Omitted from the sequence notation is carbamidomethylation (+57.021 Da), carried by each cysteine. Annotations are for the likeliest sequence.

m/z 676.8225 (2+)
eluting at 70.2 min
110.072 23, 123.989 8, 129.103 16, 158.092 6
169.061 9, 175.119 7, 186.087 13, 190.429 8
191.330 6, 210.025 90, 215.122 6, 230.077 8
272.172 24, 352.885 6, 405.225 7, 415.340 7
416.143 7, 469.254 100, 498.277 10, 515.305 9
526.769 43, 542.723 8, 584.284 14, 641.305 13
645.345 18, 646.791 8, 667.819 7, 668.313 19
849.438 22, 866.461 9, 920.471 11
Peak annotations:
175.12 y1
272.17 y2
515.31 y4
405.23 y6^2
866.46 y7
469.25 y8^2
526.77 y9^2
584.28 y10^2
641.31 y11^2
186.09 b2
416.14 b4
498.28 y4-NH3
645.35 y5-NH3
849.44 y7-NH3
920.47 y8-NH3
169.06 b2-NH3
158.09 a2
667.82 precursor-H2O^2
668.31 precursor-NH3^2
230.08 int(ND)
Sequence: ANDDAGFFSRPR [firm]
Modified residues: none
Matched intensity: 66%
Cleavages seen: 9 of 11
Neutral mass: 1351.630 Da

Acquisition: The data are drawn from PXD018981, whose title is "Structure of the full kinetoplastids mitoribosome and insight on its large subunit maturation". Species listed for the study: Leishmania tarentolae and Trypanosoma cruzi cruzi. Digestion protease: trypsin. The data come from Q Exactive.